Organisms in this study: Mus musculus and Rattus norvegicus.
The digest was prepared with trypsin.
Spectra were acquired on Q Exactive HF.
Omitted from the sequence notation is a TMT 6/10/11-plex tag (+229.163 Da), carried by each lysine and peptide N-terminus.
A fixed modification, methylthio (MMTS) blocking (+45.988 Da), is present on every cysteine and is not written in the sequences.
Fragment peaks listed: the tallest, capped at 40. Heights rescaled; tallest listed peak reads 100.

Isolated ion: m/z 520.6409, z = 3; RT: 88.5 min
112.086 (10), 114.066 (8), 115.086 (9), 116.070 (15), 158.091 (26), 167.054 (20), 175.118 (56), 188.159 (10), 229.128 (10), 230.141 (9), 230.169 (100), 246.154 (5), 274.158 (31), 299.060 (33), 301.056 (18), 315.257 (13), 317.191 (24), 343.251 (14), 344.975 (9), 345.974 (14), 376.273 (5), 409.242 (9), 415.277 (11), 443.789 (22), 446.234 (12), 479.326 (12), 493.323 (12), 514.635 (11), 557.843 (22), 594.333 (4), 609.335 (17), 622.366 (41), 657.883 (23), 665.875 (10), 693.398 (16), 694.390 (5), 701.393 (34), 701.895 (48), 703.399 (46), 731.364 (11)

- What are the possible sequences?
  1. IKEGVEEAAR (confidence 99%)

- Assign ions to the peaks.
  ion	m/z
imm. R-NH3	112.09
y1-NH3	158.09
y1	175.12
y2-NH3	229.13
whole tag	230.17
y2	246.15
a1	315.26
y3	317.19
b1	343.25
b3++	415.28
b4++	443.79
y4	446.23
b5++	493.32
precursor-H2O+++	514.64
b6++	557.84
y9++	609.34
b7++	622.37
b8++	657.88
b9++	693.40
y7	731.36

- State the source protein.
  Mitochondrial import inner membrane translocase subunit TIM44 (Timm44, O35857, Mus musculus), residues 145 to 154 (not unique: other genes encoding it, 1).

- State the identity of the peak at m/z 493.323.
  Peak at m/z 493.323, assigned b5++: the first 5 residues (IKEGV), charge 2+.

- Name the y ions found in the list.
  y1, y2, y3, y4, y7 and y9.